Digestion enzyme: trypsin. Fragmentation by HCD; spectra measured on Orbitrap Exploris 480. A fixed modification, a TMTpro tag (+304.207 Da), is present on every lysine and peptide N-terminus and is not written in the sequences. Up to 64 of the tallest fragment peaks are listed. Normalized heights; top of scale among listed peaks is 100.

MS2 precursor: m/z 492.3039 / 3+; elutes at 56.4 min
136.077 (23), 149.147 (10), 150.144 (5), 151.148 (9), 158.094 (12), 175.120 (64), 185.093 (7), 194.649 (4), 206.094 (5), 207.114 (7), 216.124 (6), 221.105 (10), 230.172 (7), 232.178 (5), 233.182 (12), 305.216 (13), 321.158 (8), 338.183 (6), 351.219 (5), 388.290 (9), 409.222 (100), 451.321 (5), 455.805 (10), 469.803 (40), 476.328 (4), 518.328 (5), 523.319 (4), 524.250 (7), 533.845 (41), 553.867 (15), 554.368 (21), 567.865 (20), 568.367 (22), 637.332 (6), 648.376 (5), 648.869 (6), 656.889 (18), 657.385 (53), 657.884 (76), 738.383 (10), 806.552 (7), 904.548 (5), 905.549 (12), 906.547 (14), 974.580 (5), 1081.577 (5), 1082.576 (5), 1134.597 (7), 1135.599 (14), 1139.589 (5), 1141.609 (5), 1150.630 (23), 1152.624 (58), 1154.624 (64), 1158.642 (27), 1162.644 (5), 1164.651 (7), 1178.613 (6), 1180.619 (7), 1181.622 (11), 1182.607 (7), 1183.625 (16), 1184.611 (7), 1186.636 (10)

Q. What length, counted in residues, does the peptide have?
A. Residue count: 7.

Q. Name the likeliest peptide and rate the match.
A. KTLDAYR (confidence 0.99)

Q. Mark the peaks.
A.
| m/z | ion |
|---|---|
| 136.077 | imm. Y |
| 158.094 | y1-NH3 |
| 175.120 | y1 |
| 305.216 | intact tag |
| 321.158 | y2-NH3 |
| 338.183 | y2 |
| 409.222 | y3 |
| 476.328 | b3++ |
| 524.250 | y4 |
| 533.845 | b4++ |
| 637.332 | y5 |
| 738.383 | y6 |

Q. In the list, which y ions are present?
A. y1, y2, y3, y4, y5 and y6.

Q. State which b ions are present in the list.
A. b3 and b4.

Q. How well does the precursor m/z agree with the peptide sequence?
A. The calculated value is m/z 492.3006, and the resulting error is +6.6 ppm.

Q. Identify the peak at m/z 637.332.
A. Assignment for m/z 637.332: y5, i.e. the last 5 residues (LDAYR), charge 1+.